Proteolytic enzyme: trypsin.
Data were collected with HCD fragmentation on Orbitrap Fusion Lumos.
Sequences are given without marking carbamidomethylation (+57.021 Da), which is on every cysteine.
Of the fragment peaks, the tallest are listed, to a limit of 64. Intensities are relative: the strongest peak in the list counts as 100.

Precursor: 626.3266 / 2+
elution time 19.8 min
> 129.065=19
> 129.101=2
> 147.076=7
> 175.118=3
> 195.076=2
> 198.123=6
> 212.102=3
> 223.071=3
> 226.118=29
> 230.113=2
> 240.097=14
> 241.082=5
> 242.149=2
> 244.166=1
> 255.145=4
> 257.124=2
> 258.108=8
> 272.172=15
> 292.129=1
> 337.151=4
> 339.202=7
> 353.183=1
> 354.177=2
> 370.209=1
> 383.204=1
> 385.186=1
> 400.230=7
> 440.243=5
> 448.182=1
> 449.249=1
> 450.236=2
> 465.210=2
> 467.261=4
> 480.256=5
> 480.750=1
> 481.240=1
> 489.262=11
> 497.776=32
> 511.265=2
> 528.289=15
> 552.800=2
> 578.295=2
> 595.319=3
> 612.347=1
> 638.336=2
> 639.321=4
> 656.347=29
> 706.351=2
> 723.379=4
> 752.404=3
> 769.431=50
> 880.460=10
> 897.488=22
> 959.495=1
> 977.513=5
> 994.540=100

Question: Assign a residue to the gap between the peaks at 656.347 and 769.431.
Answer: Observed 113.084, residue mass 113.084, matched to leucine or isoleucine (L/I).

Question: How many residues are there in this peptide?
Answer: Length: 10 residues.

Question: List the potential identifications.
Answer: EQPQLQQQPR, probability 0.99

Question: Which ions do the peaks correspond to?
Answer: 175.118 = y(1) | 272.172 = y(2) | 400.230 = y(3) | 528.289 = y(4) | 656.347 = y(5) | 769.431 = y(6) | 897.488 = y(7) | 449.249 = y(7) 2+ | 994.540 = y(8) | 497.776 = y(8) 2+ | 258.108 = b(2) | 255.145 = y(2)-NH3 | 383.204 = y(3)-NH3 | 511.265 = y(4)-NH3 | 639.321 = y(5)-NH3 | 752.404 = y(6)-NH3 | 880.460 = y(7)-NH3 | 977.513 = y(8)-NH3 | 489.262 = y(8)-NH3 2+ | 240.097 = b(2)-H2O | 241.082 = b(2)-NH3 | 337.151 = b(3)-H2O | 465.210 = b(4)-H2O | 578.295 = b(5)-H2O | 706.351 = b(6)-H2O | 230.113 = a(2) | 198.123 = int(QP-CO) | 226.118 = int(QP) | 242.149 = int(QL) | 257.124 = int(QQ) | 339.202 = int(PQL) | 354.177 = int(QPQ) | 370.209 = int(QLQ) | 467.261 = int(QPQL) | 595.319 = int(PQLQQ) | 723.379 = int(PQLQQQ)

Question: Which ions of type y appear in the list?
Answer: y1, y2, y3, y4, y5, y6, y7 and y8.